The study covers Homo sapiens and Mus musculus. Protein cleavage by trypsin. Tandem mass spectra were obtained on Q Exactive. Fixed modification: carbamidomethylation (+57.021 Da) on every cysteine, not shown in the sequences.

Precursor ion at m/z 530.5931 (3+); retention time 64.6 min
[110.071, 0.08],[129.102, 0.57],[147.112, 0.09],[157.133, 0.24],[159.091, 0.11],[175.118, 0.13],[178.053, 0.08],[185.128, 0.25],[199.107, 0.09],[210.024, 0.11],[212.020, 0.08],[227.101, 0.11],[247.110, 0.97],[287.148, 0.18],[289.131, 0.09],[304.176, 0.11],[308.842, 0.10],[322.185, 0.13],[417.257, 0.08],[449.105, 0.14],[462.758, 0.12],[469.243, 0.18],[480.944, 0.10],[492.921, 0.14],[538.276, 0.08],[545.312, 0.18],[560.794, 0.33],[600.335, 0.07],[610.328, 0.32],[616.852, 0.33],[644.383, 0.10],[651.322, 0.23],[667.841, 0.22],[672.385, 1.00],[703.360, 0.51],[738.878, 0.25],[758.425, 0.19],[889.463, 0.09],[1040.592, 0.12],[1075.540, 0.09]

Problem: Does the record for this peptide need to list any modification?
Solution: No.

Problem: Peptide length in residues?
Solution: 12 residues long.

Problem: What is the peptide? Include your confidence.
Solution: KCPEWMNVQNKR, confident

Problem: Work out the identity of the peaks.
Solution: y10(2+) at 651.322, y6 at 758.425, y4 at 545.312, y1 at 175.118, imm W at 159.091, y5 at 644.383, b2 at 289.131, y7 at 889.463, y8 at 1075.540, y8(2+) at 538.276, y3 at 417.257